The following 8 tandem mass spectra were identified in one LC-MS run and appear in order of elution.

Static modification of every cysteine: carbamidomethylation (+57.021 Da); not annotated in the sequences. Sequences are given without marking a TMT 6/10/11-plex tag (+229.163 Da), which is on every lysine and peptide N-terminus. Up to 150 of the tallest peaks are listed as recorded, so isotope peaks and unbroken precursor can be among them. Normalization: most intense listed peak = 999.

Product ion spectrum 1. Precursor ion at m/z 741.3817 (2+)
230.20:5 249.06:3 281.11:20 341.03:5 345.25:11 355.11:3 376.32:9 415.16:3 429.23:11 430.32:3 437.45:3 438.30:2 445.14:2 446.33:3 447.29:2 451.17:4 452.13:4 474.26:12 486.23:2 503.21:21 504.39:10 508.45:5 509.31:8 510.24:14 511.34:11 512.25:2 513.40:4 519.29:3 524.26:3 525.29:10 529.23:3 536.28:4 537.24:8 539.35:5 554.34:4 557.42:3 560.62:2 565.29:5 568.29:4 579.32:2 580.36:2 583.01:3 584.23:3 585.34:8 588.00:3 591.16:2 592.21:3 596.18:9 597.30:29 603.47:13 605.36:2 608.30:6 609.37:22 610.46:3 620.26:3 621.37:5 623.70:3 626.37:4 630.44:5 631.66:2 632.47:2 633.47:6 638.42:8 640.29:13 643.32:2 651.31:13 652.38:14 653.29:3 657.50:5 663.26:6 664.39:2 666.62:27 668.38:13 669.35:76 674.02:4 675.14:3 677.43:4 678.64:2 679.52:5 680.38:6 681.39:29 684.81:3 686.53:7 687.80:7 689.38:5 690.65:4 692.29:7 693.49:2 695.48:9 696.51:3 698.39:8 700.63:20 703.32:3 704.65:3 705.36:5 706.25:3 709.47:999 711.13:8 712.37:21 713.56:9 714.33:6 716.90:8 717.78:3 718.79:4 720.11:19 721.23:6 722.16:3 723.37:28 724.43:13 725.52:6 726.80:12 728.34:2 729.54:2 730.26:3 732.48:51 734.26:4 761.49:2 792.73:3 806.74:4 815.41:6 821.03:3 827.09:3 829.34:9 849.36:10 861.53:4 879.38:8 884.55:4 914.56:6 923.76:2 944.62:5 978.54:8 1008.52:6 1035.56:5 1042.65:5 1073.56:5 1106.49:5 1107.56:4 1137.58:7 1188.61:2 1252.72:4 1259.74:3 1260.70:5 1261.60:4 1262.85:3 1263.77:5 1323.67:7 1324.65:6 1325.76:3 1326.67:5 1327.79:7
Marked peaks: nothing assigned
Peptide candidates:
1. DEM[+15.9949]EEVQK (very likely)
Monoisotopic mass: 1480.7485 Da | Mass error: +0.2 ppm | From protein: Mitochondrial ribonuclease P catalytic subunit (PRORP, O15091) | Order taken from the database: D1-K8

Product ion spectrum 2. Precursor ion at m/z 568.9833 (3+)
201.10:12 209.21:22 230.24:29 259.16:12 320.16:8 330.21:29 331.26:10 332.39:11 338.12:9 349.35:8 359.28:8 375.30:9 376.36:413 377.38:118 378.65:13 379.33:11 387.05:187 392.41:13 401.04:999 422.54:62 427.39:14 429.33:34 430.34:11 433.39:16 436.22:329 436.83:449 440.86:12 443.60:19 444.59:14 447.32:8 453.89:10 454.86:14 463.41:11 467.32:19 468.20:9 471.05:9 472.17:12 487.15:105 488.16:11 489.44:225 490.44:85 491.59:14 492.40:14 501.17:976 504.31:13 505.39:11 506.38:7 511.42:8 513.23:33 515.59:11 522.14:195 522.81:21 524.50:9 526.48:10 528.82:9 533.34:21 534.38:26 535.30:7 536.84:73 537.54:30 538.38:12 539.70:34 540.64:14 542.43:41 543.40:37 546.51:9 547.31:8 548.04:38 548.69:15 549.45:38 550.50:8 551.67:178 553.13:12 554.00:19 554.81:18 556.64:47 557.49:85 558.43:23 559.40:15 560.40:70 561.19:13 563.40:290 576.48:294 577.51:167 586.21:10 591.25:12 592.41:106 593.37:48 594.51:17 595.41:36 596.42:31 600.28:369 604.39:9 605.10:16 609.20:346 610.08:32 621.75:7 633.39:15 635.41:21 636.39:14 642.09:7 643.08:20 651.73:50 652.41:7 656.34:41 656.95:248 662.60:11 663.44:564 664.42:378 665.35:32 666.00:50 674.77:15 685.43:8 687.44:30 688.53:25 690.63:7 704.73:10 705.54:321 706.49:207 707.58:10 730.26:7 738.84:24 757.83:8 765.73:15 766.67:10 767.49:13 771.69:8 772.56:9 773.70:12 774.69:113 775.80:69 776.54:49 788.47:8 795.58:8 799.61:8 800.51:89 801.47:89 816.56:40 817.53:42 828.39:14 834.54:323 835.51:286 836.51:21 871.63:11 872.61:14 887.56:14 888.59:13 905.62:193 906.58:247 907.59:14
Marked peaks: 330.21 (a2), 376.36 (y1), 377.38 (y1 iso1), 401.04 (b6^2+), 429.33 (b3), 430.34 (b3 iso1), 436.22 (b7^2+), 489.44 (y2), 490.44 (y2 iso1), 501.17 (b8^2+), 522.14 (y7^2+), 557.49 (y8^2+), 563.40 (precursor-18^3+), 576.48 (y3), 592.41 (b4), 593.37 (b4 iso1), 609.20 (b10^2+), 663.44 (b5), 705.54 (y4), 800.51 (b6), 816.56 (y5-18), 817.53 (y5-17), 834.54 (y5), 905.62 (y6)
Peptide candidates:
1. GAAYAHAEESIK (near certain)
Monoisotopic mass: 1703.9248 Da | Mass error: +1.9 ppm | From protein: 2-hydroxyacyl-CoA lyase 1 (HACL1, Q9UJ83) | Order taken from the database: G1-A3

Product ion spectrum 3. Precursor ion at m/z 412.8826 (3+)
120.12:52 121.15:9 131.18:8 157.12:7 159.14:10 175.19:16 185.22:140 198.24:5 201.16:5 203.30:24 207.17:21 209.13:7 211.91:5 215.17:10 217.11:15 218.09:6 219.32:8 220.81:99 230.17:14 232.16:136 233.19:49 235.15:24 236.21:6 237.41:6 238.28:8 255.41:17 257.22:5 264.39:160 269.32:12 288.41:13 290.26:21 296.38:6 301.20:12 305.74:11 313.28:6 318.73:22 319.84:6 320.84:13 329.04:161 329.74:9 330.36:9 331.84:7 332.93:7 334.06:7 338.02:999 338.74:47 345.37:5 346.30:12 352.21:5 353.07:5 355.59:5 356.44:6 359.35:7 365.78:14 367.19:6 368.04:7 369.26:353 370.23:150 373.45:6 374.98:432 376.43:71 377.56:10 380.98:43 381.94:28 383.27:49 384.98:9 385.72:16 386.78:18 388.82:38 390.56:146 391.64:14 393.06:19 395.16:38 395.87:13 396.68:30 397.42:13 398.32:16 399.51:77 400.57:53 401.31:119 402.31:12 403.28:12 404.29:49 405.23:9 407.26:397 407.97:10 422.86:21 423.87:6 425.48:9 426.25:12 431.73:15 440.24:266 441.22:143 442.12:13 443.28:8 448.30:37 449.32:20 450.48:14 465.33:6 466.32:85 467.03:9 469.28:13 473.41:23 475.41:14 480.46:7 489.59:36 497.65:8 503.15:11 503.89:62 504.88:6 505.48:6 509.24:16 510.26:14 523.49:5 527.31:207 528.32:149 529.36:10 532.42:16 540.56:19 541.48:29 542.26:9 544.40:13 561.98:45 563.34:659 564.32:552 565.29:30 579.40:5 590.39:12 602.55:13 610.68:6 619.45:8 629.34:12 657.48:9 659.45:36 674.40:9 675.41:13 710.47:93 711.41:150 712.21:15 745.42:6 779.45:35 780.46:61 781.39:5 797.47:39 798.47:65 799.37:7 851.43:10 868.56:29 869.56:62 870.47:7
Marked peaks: 120.12 (F immonium), 185.22 (y3^2+), 220.81 (y4^2+), 232.16 (y2), 264.39 (y5^2+), 338.02 (y6^2+), 369.26 (y3), 395.16 (y7^2+), 407.26 (precursor-18^3+), 440.24 (y4), 448.30 (b2), 527.31 (y5), 563.34 (b3), 710.47 (b4), 779.45 (b5-18), 797.47 (b5), 868.56 (b6)
Peptide candidates:
1. AFDFSAHGR (near certain)
Monoisotopic mass: 1235.6250 Da | Mass error: +0.8 ppm | From protein: tRNA pseudouridine(38/39) synthase (PUS3, Q9BZE2) | Order taken from the database: A1-F2, G8-R9

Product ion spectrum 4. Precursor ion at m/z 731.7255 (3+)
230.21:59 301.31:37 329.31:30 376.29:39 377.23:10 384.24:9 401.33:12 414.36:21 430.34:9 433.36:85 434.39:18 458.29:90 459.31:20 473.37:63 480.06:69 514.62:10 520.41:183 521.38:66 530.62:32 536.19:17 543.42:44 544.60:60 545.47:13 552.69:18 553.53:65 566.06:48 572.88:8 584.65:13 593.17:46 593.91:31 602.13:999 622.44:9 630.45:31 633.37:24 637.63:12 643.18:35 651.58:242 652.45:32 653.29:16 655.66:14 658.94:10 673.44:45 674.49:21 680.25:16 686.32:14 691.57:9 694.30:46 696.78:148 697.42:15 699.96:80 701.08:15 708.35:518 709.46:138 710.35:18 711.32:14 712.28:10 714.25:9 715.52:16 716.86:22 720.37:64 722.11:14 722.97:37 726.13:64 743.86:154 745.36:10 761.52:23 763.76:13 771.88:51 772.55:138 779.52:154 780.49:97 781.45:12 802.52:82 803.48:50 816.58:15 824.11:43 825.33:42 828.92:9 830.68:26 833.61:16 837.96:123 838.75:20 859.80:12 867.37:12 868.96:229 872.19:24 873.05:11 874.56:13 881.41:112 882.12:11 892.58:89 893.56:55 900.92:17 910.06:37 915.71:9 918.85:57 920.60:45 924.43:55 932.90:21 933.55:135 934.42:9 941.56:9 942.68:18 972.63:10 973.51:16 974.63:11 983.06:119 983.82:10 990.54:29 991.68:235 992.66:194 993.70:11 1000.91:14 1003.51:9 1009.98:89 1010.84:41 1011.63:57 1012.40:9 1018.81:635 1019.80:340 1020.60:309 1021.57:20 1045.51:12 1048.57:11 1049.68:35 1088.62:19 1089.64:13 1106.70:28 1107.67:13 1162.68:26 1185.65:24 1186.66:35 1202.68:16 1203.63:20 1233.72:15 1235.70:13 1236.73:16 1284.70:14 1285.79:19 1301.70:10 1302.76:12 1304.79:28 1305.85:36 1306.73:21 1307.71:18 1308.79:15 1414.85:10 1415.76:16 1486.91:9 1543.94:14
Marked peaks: 301.31 (a1), 329.31 (b1), 376.29 (y1), 377.23 (y1 iso1), 433.36 (y2), 434.39 (y2 iso1), 458.29 (b2), 459.31 (b2 iso1), 520.41 (y3), 521.38 (y3 iso1), 602.13 (b8^2+), 633.37 (y4-18), 651.58 (b9^2+ or y4), 673.44 (b4), 674.49 (b4 iso1), 696.78 (y11^2+), 708.35 (y5 or b10^2+), 743.86 (b11^2+), 771.88 (b12^2+), 779.52 (y6), 780.49 (y6 iso1), 802.52 (b5), 803.48 (b5 iso1), 881.41 (b14^2+), 892.58 (y7), 893.56 (y7 iso1), 991.68 (y8), 1106.70 (y9), 1107.67 (y9 iso1), 1185.65 (b8-17)
Peptide candidates:
1. VESQEREDVLAGMSGK (near certain)
Monoisotopic mass: 2192.1513 Da | Mass error: +1.5 ppm | From protein: DNA topoisomerase 2-beta (TOP2B, Q02880) | Order taken from the database: S3-Q4, R6-E7

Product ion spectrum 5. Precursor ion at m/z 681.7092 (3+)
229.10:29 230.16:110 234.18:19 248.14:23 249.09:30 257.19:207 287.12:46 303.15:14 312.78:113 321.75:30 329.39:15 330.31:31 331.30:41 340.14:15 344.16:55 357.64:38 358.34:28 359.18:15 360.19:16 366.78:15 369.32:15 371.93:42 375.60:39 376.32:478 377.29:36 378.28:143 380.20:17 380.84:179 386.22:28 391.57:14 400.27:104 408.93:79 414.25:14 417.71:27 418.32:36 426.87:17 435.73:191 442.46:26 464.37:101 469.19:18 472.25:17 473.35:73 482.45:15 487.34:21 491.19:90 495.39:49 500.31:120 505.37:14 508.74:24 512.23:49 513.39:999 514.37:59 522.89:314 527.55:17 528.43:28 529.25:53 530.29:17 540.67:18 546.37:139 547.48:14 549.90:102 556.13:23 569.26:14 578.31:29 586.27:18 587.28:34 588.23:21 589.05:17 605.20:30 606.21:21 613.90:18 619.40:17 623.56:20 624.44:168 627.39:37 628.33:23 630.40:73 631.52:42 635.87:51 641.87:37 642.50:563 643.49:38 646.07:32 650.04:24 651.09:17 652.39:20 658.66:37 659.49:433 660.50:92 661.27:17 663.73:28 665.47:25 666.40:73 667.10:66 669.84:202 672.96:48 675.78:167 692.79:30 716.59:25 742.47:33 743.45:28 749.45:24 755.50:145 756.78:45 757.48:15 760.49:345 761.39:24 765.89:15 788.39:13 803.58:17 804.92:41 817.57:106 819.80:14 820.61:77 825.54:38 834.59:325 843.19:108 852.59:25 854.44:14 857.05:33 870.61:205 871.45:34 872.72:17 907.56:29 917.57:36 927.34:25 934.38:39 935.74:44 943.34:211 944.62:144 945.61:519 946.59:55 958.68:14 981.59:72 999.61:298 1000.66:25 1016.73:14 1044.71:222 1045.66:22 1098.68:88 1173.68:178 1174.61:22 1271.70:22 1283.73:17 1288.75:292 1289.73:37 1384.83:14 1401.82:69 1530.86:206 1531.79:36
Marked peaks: 257.19 (y2^2+), 331.30 (b1), 358.34 (y1-18), 376.32 (y1), 377.29 (y1 iso1), 378.28 (y4^2+), 380.84 (b5^2+), 400.27 (b2-18), 418.32 (b2), 435.73 (y5^2+), 464.37 (b7-18^2+), 473.35 (b7^2+), 495.39 (y2-18), 500.31 (y6^2+ or y11^3+), 513.39 (y2), 514.37 (y2 iso1), 522.89 (b8^2+), 546.37 (b3), 547.48 (b3 iso1), 549.90 (y7^2+), 624.44 (y3-18), 642.50 (y3), 643.49 (y3 iso1), 659.49 (b4), 660.50 (b4 iso1), 675.78 (precursor-18^3+), 742.47 (b5-18), 749.45 (y11^2+), 755.50 (y4), 760.49 (b5), 761.39 (b5 iso1), 817.57 (b6), 834.59 (b13^2+), 852.59 (y5-18), 857.05 (y13^2+), 870.61 (y5), 871.45 (y5 iso1), 945.61 (b7), 946.59 (b7 iso1), 981.59 (y6-18), 999.61 (y6), 1000.66 (y6 iso1), 1044.71 (b8), 1045.66 (b8 iso1), 1098.68 (y7), 1173.68 (b9), 1174.61 (b9 iso1), 1283.73 (y9), 1288.75 (b10), 1289.73 (b10 iso1), 1401.82 (b11), 1530.86 (b12), 1531.79 (b12 iso1)
Peptide candidates:
1. TSQLTGQVEDLEHK (near certain)
Monoisotopic mass: 2042.1050 Da | Mass error: +0.4 ppm | From protein: Centromere protein F (CENPF, P49454) | Order taken from the database: none

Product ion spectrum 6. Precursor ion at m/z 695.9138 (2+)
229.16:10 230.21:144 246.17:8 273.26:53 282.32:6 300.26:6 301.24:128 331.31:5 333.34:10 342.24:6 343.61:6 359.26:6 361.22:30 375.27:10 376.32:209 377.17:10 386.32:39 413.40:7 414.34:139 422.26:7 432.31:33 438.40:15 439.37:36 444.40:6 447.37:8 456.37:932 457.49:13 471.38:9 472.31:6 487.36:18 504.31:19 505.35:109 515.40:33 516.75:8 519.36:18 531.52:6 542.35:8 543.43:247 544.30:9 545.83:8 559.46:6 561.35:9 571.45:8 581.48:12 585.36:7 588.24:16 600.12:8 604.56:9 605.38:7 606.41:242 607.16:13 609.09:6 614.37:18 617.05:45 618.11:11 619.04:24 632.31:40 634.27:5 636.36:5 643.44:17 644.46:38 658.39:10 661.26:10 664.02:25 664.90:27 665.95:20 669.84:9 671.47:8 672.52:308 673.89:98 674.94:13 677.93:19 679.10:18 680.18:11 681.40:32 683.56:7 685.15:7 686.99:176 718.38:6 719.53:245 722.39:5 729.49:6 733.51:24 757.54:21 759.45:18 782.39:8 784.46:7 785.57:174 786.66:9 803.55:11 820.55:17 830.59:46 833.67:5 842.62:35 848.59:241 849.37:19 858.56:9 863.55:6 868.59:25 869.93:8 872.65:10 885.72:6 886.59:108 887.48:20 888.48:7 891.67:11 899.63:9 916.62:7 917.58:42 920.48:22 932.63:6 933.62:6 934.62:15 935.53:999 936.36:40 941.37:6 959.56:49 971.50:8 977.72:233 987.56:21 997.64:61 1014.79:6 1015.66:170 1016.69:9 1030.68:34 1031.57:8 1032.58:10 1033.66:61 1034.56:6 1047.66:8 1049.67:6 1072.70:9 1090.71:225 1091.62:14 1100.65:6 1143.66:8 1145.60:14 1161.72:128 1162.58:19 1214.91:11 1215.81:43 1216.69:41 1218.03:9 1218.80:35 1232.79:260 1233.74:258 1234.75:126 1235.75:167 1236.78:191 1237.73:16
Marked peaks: 273.26 (a1), 301.24 (b1), 376.32 (y1), 377.17 (y1 iso1), 386.32 (a2), 414.34 (b2), 505.35 (y2), 515.40 (a3), 543.43 (b3), 544.30 (b3 iso1), 606.41 (y3), 644.46 (a4), 672.52 (b4), 686.99 (precursor-18^2+), 719.53 (y4), 757.54 (a5), 785.57 (b5), 786.66 (b5 iso1), 830.59 (y5-18), 848.59 (y5), 868.59 (b6-18), 886.59 (b6), 887.48 (b6 iso1), 959.56 (y6-18), 977.72 (y6), 987.56 (a7), 997.64 (b7-18), 1015.66 (b7), 1016.69 (b7 iso1), 1090.71 (y7), 1091.62 (y7 iso1)
Peptide candidates:
1. ALEELTEK (near certain)
Monoisotopic mass: 1389.8121 Da | Mass error: +0.7 ppm | From protein: Centrosomal protein of 128 kDa (CEP128, Q6ZU80) | Order taken from the database: none

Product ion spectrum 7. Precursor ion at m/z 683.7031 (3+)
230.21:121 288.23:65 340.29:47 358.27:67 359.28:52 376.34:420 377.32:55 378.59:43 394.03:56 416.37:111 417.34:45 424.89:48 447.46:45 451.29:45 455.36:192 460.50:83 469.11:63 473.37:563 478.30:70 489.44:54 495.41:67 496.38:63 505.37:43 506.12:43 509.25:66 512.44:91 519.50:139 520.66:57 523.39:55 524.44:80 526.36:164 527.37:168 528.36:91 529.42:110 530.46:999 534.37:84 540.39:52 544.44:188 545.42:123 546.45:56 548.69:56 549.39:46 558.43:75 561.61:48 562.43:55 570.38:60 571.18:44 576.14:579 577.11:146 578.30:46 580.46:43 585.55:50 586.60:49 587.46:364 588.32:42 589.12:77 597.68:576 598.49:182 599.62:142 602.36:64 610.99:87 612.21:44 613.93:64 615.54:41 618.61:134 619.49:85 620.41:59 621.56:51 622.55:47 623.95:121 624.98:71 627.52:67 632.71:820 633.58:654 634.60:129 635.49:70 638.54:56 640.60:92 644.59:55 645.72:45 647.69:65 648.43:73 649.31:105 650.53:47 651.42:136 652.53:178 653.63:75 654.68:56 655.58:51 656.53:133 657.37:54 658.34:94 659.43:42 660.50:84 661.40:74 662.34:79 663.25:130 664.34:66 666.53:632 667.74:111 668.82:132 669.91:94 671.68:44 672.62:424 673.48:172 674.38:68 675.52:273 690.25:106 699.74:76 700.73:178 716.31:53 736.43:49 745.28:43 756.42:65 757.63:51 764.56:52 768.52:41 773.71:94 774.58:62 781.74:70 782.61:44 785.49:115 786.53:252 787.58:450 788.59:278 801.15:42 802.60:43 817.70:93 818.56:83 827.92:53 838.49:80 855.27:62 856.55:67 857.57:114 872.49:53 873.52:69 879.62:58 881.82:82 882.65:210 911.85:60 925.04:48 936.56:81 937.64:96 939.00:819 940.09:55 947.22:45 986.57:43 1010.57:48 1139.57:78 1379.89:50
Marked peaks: 288.23 (y2), 358.27 (b1), 416.37 (y3), 526.36 (y4-18), 527.37 (y4-17), 530.46 (a3), 544.44 (y4), 558.43 (b3), 597.68 (b8^2+), 623.95 (b9-18^2+), 632.71 (b9^2+), 672.62 (y5), 673.48 (y5 iso1), 785.49 (y6), 817.70 (b12^2+), 856.55 (y7), 881.82 (b13^2+), 936.56 (b6)
Peptide candidates:
1. QSLQSYQEALQQQIR (very likely)
Monoisotopic mass: 2048.0854 Da | Mass error: +1.0 ppm | From protein: Centrosome and spindle pole-associated protein 1 (CSPP1, Q1MSJ5) | Order taken from the database: S2-L3, Q4-Y6, Q7-E8, I14-R15

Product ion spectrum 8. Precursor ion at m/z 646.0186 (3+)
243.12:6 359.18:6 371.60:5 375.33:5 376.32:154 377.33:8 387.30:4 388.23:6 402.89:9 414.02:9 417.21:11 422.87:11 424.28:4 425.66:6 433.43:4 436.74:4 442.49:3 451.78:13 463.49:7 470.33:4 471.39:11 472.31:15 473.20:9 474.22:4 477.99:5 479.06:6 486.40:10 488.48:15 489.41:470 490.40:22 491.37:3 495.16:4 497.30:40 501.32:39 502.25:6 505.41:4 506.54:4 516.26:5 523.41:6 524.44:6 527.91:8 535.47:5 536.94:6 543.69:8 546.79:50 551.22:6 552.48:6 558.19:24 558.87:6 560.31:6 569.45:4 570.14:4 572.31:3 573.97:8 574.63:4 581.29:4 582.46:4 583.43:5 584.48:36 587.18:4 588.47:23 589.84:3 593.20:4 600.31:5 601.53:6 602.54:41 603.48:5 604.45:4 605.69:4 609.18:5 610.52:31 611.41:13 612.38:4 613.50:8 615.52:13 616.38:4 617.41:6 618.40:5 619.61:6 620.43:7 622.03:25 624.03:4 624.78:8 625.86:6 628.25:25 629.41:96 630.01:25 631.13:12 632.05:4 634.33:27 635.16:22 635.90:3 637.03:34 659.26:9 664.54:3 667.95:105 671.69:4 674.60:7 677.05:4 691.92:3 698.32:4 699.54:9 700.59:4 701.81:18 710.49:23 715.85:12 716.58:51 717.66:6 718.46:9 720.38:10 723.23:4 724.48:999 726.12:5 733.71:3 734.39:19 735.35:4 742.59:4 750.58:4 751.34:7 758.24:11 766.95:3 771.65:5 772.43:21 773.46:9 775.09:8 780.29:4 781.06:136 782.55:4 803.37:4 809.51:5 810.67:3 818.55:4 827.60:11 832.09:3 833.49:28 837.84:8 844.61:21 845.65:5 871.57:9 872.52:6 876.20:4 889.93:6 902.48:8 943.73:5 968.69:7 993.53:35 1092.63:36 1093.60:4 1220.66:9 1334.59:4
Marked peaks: 376.32 (y1), 377.33 (y1 iso1), 489.41 (y2), 490.40 (y2 iso1), 497.30 (b6^2+), 546.79 (b7^2+), 584.48 (y3-18), 602.54 (y3), 603.48 (y3 iso1), 667.95 (b9^2+), 716.58 (y4), 717.66 (y4 iso1), 724.48 (b10^2+), 781.06 (b11^2+), 833.49 (b5), 844.61 (y5), 845.65 (y5 iso1), 993.53 (b6), 1092.63 (b7), 1093.60 (b7 iso1)
Peptide candidates:
1. SENCLCVQNILK (near certain)
Monoisotopic mass: 1935.0323 Da | Mass error: +0.8 ppm | From protein: Mucosa-associated lymphoid tissue lymphoma translocation protein 1 (MALT1, Q9UDY8) | Order taken from the database: S1-L5

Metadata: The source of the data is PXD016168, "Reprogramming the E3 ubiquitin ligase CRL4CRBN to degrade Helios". The sample was taken from Homo sapiens. Recorded for this sample: run type: fraction series; strain: Jurkat; material: cells; health: T-cell acute lymphoblastic leukemia cell line; time: 4 hours; tmt channels: vehicle (DMSO) x3, ALV1 1 µM, ALV2 1 µM; fraction: 17. Enzymatic digestion was performed using trypsin. Data were collected with CID fragmentation on Orbitrap Fusion Lumos. MS2 resolution: low (0.5 m/z tolerance).